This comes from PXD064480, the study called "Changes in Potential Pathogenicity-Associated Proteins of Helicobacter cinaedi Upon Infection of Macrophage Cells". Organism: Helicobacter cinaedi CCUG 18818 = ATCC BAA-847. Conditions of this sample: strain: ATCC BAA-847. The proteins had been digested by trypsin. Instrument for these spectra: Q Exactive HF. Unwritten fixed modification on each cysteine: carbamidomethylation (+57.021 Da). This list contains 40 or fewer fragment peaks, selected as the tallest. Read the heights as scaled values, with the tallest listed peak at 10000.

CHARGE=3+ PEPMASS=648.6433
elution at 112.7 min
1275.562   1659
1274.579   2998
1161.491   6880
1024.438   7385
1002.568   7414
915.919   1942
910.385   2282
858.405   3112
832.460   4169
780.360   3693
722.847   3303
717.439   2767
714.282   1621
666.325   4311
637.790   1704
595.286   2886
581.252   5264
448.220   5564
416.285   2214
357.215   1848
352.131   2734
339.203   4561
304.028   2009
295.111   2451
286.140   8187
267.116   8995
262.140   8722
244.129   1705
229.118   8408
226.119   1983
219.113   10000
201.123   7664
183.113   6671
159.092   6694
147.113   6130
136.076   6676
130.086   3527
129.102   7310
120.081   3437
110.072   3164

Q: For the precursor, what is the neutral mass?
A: A neutral mass of 1942.908 Da follows from (m/z − 1.00728) × 3.

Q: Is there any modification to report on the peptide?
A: No, none.

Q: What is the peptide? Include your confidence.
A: LDGVDGLLHNEDAFWDK (confident, 99%)

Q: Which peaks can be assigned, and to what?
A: 147.113 -> y1, 262.140 -> y2, 448.220 -> y3, 595.286 -> y4, 666.325 -> y5, 1024.438 -> y8, 1161.491 -> y9, 581.252 -> y9^2, 1274.579 -> y10, 637.790 -> y10^2, 722.847 -> y12^2, 780.360 -> y13^2, 858.405 -> y15^2, 915.919 -> y16^2, 229.118 -> b2, 286.140 -> b3, 129.102 -> y1-H2O, 130.086 -> y1-NH3, 244.129 -> y2-H2O, 201.123 -> a2, 219.113 -> int(AF), 110.072 -> H immonium, 120.081 -> F immonium, 159.092 -> W immonium

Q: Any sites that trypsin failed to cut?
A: Missed cleavages: none.

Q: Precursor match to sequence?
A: A theoretical m/z of 648.6426 puts the error at +1.0 ppm.

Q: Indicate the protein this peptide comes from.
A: Ribosomal protein S1 (rpsA, A0AAI8MLW1), residues 390 to 406.